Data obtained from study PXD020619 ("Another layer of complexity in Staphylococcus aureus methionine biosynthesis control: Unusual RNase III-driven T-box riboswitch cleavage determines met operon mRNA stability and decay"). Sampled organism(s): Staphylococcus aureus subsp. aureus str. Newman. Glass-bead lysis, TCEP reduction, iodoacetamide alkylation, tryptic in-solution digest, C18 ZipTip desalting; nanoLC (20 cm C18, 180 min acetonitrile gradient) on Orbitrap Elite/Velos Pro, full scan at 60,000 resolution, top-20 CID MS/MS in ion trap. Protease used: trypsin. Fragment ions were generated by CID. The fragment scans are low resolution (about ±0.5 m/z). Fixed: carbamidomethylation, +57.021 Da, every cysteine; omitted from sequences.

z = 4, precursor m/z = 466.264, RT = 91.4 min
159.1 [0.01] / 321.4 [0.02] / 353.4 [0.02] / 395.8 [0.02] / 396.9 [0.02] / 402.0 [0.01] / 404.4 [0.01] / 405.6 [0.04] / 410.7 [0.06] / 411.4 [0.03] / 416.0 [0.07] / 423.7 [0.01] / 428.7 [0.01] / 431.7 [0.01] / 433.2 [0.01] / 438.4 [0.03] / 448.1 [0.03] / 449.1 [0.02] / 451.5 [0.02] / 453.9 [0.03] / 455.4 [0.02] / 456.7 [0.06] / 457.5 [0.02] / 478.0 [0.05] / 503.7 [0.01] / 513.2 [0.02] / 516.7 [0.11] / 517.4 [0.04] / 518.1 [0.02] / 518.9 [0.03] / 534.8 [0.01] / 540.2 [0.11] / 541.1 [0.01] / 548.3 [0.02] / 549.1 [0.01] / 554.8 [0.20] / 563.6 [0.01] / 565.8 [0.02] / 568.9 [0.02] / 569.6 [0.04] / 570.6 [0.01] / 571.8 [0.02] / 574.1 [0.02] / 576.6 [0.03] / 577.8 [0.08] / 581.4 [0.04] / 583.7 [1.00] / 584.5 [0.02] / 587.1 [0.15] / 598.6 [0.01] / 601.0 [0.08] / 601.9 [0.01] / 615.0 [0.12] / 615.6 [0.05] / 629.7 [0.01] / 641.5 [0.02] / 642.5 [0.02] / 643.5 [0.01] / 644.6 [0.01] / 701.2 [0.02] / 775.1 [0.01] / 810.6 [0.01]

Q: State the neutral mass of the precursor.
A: Neutral mass: 1861.027 Da; formula: (m/z − 1.00728) × 4.

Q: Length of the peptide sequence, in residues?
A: The peptide has 16 residues.

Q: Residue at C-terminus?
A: Lysine, written K.

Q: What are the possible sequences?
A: LSNFLK(+8)DSEDK(+8)LTSIK(+8)
ID confidence: 0.99

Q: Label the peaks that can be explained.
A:
y5	569.6
y6++	353.4
y9++	518.9
y10++	576.6
y13+++	516.7
y14+++	554.8
y15+++	583.7
y5 isotope	570.6